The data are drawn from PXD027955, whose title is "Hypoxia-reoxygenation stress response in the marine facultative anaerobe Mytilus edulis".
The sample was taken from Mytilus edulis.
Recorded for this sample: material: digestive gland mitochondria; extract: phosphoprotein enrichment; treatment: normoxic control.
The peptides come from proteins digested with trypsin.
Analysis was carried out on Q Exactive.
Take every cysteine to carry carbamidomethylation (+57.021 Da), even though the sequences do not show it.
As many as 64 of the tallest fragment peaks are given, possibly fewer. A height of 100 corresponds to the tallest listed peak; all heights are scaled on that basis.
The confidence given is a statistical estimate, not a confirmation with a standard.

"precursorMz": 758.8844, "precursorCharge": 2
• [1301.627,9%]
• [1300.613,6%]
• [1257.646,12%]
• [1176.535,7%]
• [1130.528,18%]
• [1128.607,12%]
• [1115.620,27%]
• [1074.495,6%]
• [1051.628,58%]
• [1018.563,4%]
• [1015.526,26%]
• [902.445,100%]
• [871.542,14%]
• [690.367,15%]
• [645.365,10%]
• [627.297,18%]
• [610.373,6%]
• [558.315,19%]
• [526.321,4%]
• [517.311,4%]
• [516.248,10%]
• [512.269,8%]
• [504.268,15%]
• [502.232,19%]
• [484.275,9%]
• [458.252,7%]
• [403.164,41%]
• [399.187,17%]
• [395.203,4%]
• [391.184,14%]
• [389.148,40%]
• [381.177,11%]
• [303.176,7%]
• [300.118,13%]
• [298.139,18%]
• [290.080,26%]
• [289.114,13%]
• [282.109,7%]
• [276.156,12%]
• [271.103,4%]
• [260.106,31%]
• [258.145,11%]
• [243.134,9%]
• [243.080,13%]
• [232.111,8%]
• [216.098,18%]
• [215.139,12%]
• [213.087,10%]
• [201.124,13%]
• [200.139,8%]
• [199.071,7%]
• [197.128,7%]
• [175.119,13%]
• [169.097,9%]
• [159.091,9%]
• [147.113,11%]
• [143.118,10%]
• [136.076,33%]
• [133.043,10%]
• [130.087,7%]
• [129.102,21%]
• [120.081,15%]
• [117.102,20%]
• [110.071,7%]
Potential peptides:
#1 VCELLPDSVIDEK (0.99)
Elemental formula: C65H109N15O24S | Calculated monoisotopic mass: 1515.7491 Da | Mass error: +3.4 ppm | Share of listed intensity explained: 49% | Bond coverage: 9 of 12 | Measured neutral mass: 1515.754 Da
Peaks accounted for:
m/z 129.102: y1-H2O
m/z 130.087: y1-NH3
m/z 133.043: imm C(cam)
m/z 147.113: y1
m/z 232.111: a2
m/z 258.145: y2-H2O
m/z 260.106: b2
m/z 276.156: y2
m/z 282.109: internal-PDS-H2O
m/z 300.118: internal-PDS
m/z 389.148: b3
m/z 391.184: y3
m/z 399.187: internal-PDSV
m/z 403.164: internal-CEL
m/z 502.232: b4
m/z 504.268: y4
m/z 512.269: internal-PDSVI
m/z 516.248: internal-CELL
m/z 627.297: internal-PDSVID
m/z 690.367: y6
m/z 902.445: y8
m/z 1015.526: y9
m/z 1128.607: y10
m/z 1257.646: y11